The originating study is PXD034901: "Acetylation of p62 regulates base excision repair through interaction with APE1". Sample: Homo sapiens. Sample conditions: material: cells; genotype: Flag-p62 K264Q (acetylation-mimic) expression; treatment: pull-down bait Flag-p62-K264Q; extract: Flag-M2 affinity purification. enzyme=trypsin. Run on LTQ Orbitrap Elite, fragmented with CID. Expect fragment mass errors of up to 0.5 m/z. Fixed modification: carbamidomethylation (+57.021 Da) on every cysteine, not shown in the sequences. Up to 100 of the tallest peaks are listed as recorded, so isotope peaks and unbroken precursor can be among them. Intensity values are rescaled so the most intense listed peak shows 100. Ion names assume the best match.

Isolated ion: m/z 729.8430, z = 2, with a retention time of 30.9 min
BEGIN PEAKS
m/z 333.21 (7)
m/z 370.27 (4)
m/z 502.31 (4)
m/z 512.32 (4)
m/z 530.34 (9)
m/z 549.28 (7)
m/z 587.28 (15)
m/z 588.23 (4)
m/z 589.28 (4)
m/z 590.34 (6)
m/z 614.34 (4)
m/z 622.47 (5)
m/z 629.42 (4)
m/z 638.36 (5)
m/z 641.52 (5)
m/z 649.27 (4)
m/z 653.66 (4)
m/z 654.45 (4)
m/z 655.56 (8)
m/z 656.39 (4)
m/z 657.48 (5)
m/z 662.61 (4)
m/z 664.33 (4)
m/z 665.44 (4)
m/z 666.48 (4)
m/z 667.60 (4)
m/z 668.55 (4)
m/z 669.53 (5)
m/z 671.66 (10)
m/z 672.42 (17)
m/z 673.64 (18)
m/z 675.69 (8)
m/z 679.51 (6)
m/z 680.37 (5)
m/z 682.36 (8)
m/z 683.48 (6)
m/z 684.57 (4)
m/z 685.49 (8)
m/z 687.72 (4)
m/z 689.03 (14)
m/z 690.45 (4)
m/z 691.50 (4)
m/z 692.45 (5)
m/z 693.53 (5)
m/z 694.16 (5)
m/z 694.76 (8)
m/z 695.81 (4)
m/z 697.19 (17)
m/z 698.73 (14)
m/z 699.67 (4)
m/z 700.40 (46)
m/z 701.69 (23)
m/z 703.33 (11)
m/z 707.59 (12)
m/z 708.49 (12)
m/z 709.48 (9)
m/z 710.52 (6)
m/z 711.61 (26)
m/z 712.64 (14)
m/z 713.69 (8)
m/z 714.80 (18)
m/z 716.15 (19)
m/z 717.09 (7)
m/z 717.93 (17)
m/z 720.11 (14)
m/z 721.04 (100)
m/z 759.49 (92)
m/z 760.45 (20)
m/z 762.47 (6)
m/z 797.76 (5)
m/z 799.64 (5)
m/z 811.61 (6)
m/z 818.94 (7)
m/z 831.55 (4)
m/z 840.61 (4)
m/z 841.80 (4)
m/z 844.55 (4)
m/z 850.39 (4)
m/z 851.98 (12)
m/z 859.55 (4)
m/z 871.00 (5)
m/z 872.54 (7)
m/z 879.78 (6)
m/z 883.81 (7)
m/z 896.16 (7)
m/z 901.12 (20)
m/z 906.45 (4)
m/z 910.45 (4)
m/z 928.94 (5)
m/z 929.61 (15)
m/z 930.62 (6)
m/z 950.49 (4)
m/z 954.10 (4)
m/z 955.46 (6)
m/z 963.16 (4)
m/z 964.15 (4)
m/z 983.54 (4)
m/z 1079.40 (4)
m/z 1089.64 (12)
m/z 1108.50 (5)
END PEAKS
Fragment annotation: 333.21 y3 +TGR, 549.28 y5 +TD, 759.49 y7 +PI, 872.54 y8 +I, 929.61 y9 +G, 1089.64 y10 +C, 370.27 b3 +(fo)-HGF, 530.34 b4 +C, 587.28 b5 +G, 700.40 b6 +I, 910.45 b8 +PI, 512.32 b4-H2O, 682.36 b6-H2O, 502.31 a4, 672.42 a6, 721.04 p-H2O^2, 588.23 b5 isotope, 760.45 y7 isotope, 930.62 y9 isotope
Best candidate: (fo)-HGFCGIPITDTGR (75%)
Precursor neutral mass: 1457.671 Da